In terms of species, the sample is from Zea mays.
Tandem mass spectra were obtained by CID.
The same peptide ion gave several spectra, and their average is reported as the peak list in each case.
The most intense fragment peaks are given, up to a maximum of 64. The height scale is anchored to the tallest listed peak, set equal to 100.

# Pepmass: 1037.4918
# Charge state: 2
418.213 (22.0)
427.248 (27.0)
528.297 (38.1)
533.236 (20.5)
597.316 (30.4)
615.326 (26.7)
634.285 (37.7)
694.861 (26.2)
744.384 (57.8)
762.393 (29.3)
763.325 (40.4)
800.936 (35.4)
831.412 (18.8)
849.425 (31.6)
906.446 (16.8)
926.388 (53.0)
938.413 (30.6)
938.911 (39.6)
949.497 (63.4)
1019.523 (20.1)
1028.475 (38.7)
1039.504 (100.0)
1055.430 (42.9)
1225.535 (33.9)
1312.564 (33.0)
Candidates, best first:
* VVIDTSFSGLEYETDGWR: 99%
Theoretical neutral mass: 2072.9691 Da
Intensity explained: 75%
Species: Zea mays
Order taken from the database: I3-D4, G16-R18
Labelled peaks:
418.213,y3
533.236,y4
634.285,y5
763.325,y6
926.388,y7
1055.430,y8
1225.535,y10
1312.564,y11
938.413,y16++
427.248,b4
528.297,b5
615.326,b6
762.393,b7
849.425,b8
906.446,b9
1019.523,b10
597.316,b6-H2O
744.384,b7-H2O
831.412,b8-H2O
1028.475,prec-H2O++
938.911,y16++ isotope